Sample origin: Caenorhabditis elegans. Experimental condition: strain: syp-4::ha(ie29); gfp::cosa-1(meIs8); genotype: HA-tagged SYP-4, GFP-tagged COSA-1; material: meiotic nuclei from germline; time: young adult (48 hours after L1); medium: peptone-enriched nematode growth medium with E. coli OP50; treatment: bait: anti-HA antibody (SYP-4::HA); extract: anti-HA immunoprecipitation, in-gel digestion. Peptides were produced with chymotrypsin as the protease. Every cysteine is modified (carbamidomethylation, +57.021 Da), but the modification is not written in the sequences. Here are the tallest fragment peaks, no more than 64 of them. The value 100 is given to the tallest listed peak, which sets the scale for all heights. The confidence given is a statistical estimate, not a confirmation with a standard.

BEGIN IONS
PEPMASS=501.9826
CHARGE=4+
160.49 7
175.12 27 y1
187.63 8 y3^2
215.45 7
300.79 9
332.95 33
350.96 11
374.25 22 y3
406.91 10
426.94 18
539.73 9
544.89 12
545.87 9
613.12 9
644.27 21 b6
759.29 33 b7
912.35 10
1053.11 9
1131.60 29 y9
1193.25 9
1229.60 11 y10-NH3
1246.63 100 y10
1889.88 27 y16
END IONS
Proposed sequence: DGEREGDDRRNESDAKR (fairly confident, 90%)
Calculated monoisotopic mass: 2003.9005 Da
Bond coverage: 6 of 16
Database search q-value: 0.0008
From protein: Histone deacetylase 1 (hda-1, O17695)
Location: 429-445
Neutral mass: 2003.901 Da
Specificity: one end was not made by the enzyme